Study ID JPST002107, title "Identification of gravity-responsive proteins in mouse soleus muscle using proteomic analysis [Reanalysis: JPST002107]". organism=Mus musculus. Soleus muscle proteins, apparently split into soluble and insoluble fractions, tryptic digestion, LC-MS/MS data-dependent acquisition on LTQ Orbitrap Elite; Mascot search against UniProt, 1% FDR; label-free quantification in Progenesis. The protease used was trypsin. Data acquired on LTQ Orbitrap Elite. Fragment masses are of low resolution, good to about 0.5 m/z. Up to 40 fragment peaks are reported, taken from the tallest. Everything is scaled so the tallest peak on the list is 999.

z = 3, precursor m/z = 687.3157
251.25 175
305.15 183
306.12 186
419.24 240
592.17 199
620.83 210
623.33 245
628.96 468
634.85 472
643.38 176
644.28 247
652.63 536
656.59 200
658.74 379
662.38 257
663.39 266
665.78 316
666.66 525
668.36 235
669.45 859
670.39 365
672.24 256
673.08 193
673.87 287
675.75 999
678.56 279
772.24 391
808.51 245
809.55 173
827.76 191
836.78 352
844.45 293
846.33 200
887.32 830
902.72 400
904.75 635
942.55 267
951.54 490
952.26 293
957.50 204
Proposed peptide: SAETEK[Carbamyl]EMATMKEEFQK 0.30
Ions assigned:
- 808.51: y6
- 772.24: y12^2
- 836.78: y13^2
- 887.32: y14^2
- 951.54: y15^2
- 634.85: y15^3
- 658.74: y16^3
- 957.50: b16^2
- 662.38: y5-H2O
- 663.39: y5-NH3
- 942.55: y15-H2O^2
- 672.24: b6-NH3